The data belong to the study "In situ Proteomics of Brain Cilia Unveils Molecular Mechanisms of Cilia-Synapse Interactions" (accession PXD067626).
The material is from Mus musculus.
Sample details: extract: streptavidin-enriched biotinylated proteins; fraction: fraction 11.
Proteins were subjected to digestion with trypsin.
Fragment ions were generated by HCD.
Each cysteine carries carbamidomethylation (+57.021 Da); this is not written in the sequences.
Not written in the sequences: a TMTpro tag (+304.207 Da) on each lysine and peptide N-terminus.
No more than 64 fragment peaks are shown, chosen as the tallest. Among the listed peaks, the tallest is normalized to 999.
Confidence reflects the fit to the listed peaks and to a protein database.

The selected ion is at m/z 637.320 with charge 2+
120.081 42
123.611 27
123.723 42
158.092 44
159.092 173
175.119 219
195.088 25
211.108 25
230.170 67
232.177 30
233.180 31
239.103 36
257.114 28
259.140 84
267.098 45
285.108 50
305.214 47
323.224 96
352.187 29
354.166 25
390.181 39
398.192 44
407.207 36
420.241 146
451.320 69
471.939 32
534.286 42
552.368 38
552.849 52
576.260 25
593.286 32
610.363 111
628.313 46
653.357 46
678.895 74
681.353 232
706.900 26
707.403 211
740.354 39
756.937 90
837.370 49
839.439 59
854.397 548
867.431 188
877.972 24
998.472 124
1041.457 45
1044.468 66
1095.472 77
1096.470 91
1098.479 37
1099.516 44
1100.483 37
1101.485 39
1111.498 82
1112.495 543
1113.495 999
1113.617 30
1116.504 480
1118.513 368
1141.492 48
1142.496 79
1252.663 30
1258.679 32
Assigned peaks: 175.119 y1 +R, 407.207 y3 +MT, 593.286 y4 +W, 740.354 y5 +F, 854.397 y6 +N, 420.241 b1 +D, 534.286 b2 +N, 681.353 b3 +F, 867.431 b4 +W, 998.472 b5 +M, 1099.516 b6 +T, 158.092 y1-NH3, 259.140 y2-NH3, 390.181 y3-NH3, 576.260 y4-NH3, 837.370 y6-NH3, 653.357 a3, 839.439 a4, 628.313 precursor-H2O++, 120.081 imm F, 159.092 imm W, 305.214 intact tag
What it could be: {"DNFWMTR": 0.99}
Explained intensity: 34%; Backbone bonds with an ion: 6 of 6; Protein match: Actin-related protein 2 (Actr2, P61161); Position in protein: 369-375; Protein's organism: Mus musculus; Observed mass: 1272.625 Da